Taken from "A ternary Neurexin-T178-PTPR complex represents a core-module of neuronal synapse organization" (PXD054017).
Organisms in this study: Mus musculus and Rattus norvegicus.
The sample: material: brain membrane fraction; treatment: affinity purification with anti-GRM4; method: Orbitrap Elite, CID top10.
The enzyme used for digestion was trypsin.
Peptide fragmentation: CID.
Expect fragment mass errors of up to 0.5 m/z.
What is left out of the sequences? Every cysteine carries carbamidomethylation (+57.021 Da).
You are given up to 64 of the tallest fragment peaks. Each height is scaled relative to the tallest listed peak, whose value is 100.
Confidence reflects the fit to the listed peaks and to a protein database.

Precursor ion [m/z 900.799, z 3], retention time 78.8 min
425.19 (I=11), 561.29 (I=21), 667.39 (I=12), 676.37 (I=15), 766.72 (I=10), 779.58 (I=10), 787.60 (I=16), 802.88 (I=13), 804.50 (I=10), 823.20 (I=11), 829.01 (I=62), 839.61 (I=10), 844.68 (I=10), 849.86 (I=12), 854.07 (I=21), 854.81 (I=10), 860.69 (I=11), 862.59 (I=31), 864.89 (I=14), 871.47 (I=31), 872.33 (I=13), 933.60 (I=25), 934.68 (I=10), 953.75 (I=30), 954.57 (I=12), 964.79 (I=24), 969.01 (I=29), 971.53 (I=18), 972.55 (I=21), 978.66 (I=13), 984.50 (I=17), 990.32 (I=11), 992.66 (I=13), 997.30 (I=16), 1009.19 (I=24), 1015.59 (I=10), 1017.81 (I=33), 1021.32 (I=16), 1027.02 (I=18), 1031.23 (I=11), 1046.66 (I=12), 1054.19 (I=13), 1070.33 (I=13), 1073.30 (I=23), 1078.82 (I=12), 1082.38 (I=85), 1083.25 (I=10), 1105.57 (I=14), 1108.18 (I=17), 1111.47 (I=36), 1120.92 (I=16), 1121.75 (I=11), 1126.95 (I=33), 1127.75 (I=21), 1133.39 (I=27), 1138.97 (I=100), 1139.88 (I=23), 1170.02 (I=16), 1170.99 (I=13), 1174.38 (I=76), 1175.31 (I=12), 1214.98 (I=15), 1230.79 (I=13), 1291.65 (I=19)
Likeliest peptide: DTHALEQSLTFVQALIEKDGTEVR - 0.99
Modifications: none
Formula: C117H190N32O41
Bonds covered: 14 of 23
Neutral mass: 2699.375 Da
Marked peaks: 425.19 b4+, 561.29 y5+, 667.39 b6+, 676.37 y6+, 802.88 y14++, 804.50 y7+, 829.01 y22+++, 862.59 y23+++, 933.60 y8+, 934.68 y8+ isotope, 953.75 y17++, 1017.81 y18++, 1046.66 y9+, 1082.38 y19++, 1138.97 y20++, 1174.38 y21++, 1230.79 y11+